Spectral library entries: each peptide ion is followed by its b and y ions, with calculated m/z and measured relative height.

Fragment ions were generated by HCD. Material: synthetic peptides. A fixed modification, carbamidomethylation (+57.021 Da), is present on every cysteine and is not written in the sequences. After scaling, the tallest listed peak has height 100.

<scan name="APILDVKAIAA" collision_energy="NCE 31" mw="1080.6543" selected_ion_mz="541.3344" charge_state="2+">
<m_z>505.816 169.097 800.488 282.181 161.092 687.404 808.493 913.572 572.377 395.265 921.577 473.308 510.292 609.361 737.456 404.750 461.292 496.811 369.231 274.176 457.289 992.614 1010.624 345.213</m_z>
<rel_int>100 92 68 58 46 46 29 27 21 20 20 16 16 14 13 12 12 8 7 5 3 3 3 2</rel_int>
<ion>"y10^2+" "b2" "y8" "b3" "y2" "y7" "b8" "y9" "y6" "b4" "b9" "y5" "b5" "b6" "b7" "b8^2+" "b9^2+" "b10^2+" "b7^2+" "y3" "y9^2+" "b10" "y10" "y4"</ion>
</scan>

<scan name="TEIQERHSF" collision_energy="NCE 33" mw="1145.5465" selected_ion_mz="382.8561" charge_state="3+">
<m_z>803.379 166.086 675.321 253.118 231.098 523.257 546.278 458.735 390.177 402.193</m_z>
<rel_int>100 58 55 29 24 19 19 18 13 13</rel_int>
<ion>"y6" "y1" "y5" "y2" "b2" "y8^2+" "y4" "y7^2+" "y3" "y6^2+"</ion>
</scan>

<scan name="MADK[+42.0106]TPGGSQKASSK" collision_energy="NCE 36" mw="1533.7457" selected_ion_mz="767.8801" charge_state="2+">
<m_z>946.495 1047.543 849.442 473.751 488.217 520.309 203.085 321.177 589.265 792.421 392.214 147.113 234.145 318.112 666.841 648.367</m_z>
<rel_int>100 20 13 9 8 8 7 7 7 7 6 4 4 4 2 1</rel_int>
<ion>"y10" "y11" "y9" "y10^2+" "b4" "y5" "b2" "y3" "b5" "y8" "y4" "y1" "y2" "b3" "y13^2+" "y6"</ion>
</scan>

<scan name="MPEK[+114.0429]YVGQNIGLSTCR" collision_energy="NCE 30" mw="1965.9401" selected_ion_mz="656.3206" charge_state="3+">
<m_z>693.335 523.229 636.313 806.419 920.462 862.413 581.271 1047.493 1161.536 436.197 175.119 763.344 919.434 1048.520 918.457 1105.542 229.101 335.150 358.143 524.764 600.281 637.814 805.409 666.324</m_z>
<rel_int>100 25 14 11 11 8 6 6 6 5 4 4 4 4 3 3 2 2 2 2 2 2 2 1</rel_int>
<ion>"y6" "y4" "y5" "y7" "y8" "b6" "b9^2+" "b8" "b9" "y3" "y1" "b5" "b7" "y9" "y15^2+" "y10" "b2" "y2" "b3" "y9^2+" "b4" "b10^2+" "y13^2+" "b11^2+"</ion>
</scan>

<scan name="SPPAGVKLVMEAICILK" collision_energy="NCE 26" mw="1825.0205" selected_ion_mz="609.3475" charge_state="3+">
<m_z>821.475 185.092 772.949 977.516 737.430 846.475 717.433 282.145 353.182 509.272 533.312 646.396 849.519 1076.584 147.113 260.197 489.262 659.385</m_z>
<rel_int>100 20 7 6 5 5 3 2 2 2 2 2 2 2 1 1 1 1</rel_int>
<ion>"y15^2+" "b2" "y14^2+" "y8" "y13^2+" "y7" "y6" "b3" "b4" "b6" "y4" "y5" "b9" "y9" "y1" "y2" "y8^2+" "y11^2+"</ion>
</scan>

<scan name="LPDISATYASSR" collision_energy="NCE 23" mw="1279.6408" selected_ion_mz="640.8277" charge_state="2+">
<m_z>584.286 842.400 326.171 1070.511 439.255 684.331 755.368 583.283 955.484 211.144 526.287 420.220 597.324 1167.564 349.183 698.372 262.151 861.435 175.119 535.759 932.472</m_z>
<rel_int>100 54 27 23 20 19 17 10 10 8 8 6 6 6 5 3 2 2 1 1 1</rel_int>
<ion>"y11^2+" "y8" "b3" "y10" "b4" "y6" "y7" "y5" "y9" "b2" "b5" "y4" "b6" "y11" "y3" "b7" "y2" "b8" "y1" "y10^2+" "b9"</ion>
</scan>